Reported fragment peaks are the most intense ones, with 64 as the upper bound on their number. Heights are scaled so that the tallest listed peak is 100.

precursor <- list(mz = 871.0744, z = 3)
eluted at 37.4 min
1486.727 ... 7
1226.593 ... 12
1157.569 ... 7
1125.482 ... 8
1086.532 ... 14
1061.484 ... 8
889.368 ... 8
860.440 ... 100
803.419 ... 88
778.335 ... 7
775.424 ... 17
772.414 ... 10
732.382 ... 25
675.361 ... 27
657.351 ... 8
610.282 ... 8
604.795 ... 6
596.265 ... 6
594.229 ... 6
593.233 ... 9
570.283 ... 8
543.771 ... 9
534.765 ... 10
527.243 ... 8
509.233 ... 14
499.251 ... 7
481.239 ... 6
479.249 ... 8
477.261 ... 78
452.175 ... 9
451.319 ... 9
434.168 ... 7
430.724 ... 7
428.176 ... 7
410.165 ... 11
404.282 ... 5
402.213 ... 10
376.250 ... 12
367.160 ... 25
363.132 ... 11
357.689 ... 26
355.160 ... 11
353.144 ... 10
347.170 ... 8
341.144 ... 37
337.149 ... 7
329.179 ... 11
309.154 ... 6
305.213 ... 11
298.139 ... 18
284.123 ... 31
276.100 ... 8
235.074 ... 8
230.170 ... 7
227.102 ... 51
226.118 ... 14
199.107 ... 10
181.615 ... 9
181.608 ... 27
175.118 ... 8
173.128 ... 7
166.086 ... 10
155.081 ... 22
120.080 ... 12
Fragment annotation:
ion	m/z
y1	166.086
y11	1125.482
b2	477.261
b4	675.361
b5	732.382
b6	803.419
b7	860.440
b9	1086.532
b10	1157.569
b13	1486.727
y3-H2O	347.170
y11-CH4SO	1061.484
b4-H2O	657.351
b11-H2O	1226.593
a6	775.424
int AGP	226.118
int GPE	284.123
int PEA	298.139
int PGAD	341.144
int AGPE	355.160
int SM(+15.99)Q	363.132
int PGADS	428.176
int SM(+15.99)QA	434.168
int PTGAGP	481.239
int PGADSV	527.243
imm F	120.080
intact tag	305.213
Top hit: (+304.21)-GDPTGAGPEASLEPGADSVSM(+15.99)QAF (good, 90%)
Chemical formula: C104[13C]7H172N26[15N]2O42S | Intensity explained: 58% | Bonds covered: 9 of 23 | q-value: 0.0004 | Observed mass: 2610.201 Da

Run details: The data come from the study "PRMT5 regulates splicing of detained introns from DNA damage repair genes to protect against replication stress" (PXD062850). In terms of species, the sample is from Homo sapiens. Sample details: material: Merkel cell carcinoma cells. For digestion, trypsin was used. The fragmentation method was HCD, and the measurements were made on Orbitrap Eclipse.